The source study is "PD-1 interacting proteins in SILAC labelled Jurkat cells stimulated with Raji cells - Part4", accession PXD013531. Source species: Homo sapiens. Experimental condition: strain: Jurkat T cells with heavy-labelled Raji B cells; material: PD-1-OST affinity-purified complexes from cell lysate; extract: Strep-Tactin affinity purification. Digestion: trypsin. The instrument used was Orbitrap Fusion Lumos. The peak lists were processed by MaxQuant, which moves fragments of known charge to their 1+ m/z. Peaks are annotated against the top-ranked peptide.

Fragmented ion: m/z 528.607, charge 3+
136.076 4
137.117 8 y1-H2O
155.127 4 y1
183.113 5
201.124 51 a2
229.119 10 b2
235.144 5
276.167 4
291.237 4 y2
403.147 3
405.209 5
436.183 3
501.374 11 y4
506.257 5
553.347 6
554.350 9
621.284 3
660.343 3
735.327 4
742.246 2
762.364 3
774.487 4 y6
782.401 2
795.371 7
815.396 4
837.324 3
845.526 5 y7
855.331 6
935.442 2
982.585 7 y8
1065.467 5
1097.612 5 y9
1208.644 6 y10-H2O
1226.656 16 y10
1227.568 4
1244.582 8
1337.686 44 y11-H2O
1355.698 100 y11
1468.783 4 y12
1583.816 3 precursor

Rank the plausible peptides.
DLEEDHAC(+57.02)IPIK(+8.01)K(+8.01)
Posterior probability: 99%
Close rivals: nothing close

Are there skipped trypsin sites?
No, none.

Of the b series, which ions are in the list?
b2.